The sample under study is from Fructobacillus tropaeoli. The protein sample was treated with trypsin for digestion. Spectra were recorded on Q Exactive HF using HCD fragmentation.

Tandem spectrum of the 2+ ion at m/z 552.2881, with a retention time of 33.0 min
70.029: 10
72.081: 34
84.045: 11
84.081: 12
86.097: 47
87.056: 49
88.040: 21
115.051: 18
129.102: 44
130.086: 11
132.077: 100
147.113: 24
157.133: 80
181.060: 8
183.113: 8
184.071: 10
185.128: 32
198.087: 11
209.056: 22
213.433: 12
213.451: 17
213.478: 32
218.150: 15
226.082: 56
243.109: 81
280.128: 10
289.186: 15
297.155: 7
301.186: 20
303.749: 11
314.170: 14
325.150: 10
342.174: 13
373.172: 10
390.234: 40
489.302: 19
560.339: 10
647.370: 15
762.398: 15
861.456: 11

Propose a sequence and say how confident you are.
- NQVDSAVTAAK	99%

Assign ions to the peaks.
72.081 V immonium; 84.045 Q-NH3 immonium; 84.081 K-NH3 immonium; 87.056 a1; 88.040 D immonium; 129.102 y1-H2O; 130.086 y1-NH3; 147.113 y1; 218.150 y2; 226.082 b2-NH3; 243.109 b2; 289.186 y3; 325.150 b3-NH3; 342.174 b3; 373.172 int. VDSA; 390.234 y4; 489.302 y5; 560.339 y6; 647.370 y7; 762.398 y8